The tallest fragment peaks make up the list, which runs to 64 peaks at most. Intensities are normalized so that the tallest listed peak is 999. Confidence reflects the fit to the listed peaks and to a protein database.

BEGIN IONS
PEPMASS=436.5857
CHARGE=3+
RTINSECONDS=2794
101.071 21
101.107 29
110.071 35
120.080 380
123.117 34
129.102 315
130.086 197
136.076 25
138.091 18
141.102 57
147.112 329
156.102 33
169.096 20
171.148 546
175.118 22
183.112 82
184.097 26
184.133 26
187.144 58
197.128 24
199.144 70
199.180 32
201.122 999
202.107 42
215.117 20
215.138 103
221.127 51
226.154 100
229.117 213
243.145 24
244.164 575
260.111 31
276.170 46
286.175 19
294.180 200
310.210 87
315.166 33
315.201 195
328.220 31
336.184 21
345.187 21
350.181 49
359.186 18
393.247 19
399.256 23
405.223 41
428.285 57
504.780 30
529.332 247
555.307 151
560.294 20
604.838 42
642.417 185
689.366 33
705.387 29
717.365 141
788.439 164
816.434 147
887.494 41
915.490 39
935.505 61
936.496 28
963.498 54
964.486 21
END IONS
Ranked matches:
1. VVTFRPSQVFK - confident
Calculated mass: 1306.7398 Da | Cleavages seen: 7 of 10 | Protein match: Integration host factor subunit alpha (ihfA, A0A0K2GJN3) | Position in protein: 76-86 | Order not shown by the fragments: F4-R5, P6-Q8
Assigned peaks: 171.148 a2, 120.080 imm. F, 147.112 y1, 129.102 y1-H2O, 294.180 y2, 130.086 y1-NH3, 555.307 y9^2, 199.144 b2, 276.170 y2-H2O, 604.838 y10^2, 405.223 internal TFR, 915.490 b8, 315.166 internal SQV, 504.780 y8^2, 705.387 y6, 101.107 imm. K, 197.128 y3^2, 101.071 imm. Q, 393.247 y3

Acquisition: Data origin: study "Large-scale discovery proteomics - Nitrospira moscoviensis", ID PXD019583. Source species: Nitrospira moscoviensis. Cleavage enzyme: trypsin. The measurements were made on Q Exactive.